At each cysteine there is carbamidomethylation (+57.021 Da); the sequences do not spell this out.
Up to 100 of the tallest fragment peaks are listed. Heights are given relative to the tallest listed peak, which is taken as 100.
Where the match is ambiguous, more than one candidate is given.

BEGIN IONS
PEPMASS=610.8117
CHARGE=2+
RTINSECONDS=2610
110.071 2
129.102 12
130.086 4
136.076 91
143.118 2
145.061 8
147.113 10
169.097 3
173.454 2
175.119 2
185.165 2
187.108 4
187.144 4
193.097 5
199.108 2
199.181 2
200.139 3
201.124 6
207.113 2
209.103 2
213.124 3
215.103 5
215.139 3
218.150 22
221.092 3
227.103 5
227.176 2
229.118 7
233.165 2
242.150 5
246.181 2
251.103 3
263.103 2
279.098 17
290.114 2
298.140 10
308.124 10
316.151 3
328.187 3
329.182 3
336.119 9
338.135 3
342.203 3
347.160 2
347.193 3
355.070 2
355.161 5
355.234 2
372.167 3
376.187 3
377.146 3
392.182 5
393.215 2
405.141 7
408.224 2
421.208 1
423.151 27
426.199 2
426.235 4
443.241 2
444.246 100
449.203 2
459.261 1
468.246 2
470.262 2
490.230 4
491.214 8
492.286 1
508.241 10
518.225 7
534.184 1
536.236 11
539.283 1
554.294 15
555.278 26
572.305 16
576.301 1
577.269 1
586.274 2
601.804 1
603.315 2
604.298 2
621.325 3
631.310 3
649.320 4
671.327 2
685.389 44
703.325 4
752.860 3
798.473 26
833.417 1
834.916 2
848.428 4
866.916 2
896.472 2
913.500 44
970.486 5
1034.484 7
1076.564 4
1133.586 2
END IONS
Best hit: SGYDLLQPEAK (prob. 0.99)
Modifications: none
Molecular formula: C54H85N13O19
Mass error: +0.3 ppm
Residues the ladder does not order: none
Fragment matches: 147.113 y(1); 218.150 y(2); 347.193 y(3); 444.246 y(4); 572.305 y(5); 685.389 y(6); 798.473 y(7); 913.500 y(8); 1076.564 y(9); 1133.586 y(10); 145.061 b(2); 308.124 b(3); 423.151 b(4); 536.236 b(5); 649.320 b(6); 129.102 y(1)-H2O; 130.086 y(1)-NH3; 200.139 y(2)-H2O; 201.124 y(2)-NH3; 329.182 y(3)-H2O; 426.235 y(4)-H2O; 554.294 y(5)-H2O; 555.278 y(5)-NH3; 896.472 y(8)-NH3; 290.114 b(3)-H2O; 405.141 b(4)-H2O; 518.225 b(5)-H2O; 631.310 b(6)-H2O; 508.241 a(5); 621.325 a(6); 601.804 p-H2O^2; 193.097 int GY-CO; 199.108 int PE-CO; 199.181 int LL-CO; 221.092 int GY; 227.103 int PE; 227.176 int LL; 229.118 int DL; 242.150 int LQ; 251.103 int YD-CO; 279.098 int YD; 298.140 int PEA; 336.119 int GYD; 342.203 int DLL; 355.161 int QPE; 355.234 int LLQ; 392.182 int YDL; 426.199 int QPEA; 449.203 int GYDL; 468.246 int LQPE; 470.262 int DLLQ; 136.076 immonium Y
Probable co-eluting peptide: VDIVYAHPNDTDVM(ox)VK/3 at m/z 611.30, with 215.103 b(2); 246.181 y(2); 328.187 b(3); 393.215 y(3); 492.286 y(4); 1034.484 y(9)

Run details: Species in the dataset: Sulfurospirillum multivorans and Sulfurospirillum cavolei NBRC 109482. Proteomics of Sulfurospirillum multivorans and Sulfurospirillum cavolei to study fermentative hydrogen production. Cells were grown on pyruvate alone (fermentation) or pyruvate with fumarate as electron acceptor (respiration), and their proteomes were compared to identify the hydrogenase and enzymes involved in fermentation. The sample: material: cells; extract: crude extract, short SDS gel cleanup. For digestion, trypsin was used. Spectra from Orbitrap Fusion, fragmentation method HCD.